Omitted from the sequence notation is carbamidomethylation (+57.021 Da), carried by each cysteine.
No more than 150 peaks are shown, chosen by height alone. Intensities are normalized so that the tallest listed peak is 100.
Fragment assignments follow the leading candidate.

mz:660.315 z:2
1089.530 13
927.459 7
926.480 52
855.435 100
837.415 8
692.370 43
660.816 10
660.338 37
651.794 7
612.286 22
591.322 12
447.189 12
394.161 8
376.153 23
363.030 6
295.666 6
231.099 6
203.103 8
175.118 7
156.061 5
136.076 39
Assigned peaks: 175.118 (y1 +R), 591.322 (y5), 692.370 (y6 +T), 855.435 (y7 +Y), 926.480 (y8 +A), 1089.530 (y9 +Y), 231.099 (b2 +ET), 394.161 (b3 +Y), 837.415 (y7-18), 376.153 (b3-18), 447.189 (b4-18), 203.103 (a2), 651.794 (parent-17^2), 136.076 (imm Y)
Putative peptide: ETYAYTSSNKR (prob. 0.99)
Mods: none
Molecular formula: C56H86N16O21
Monoisotopic mass: 1318.6153 Da
Matched intensity: 79%
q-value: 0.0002
Protein: DNA polymerase epsilon subunit 4 (LOC113502339, A0A7E5WG55)
Protein's organism: Trichoplusia ni

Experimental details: Species in the dataset: Spodoptera frugiperda and Trichoplusia ni. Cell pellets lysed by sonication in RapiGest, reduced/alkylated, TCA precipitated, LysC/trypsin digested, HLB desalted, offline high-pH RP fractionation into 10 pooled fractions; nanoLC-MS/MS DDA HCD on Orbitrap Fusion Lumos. The proteins underwent trypsin digestion. Processing: isotope clusters collapsed and converted to charge 1; other peaks left as measured.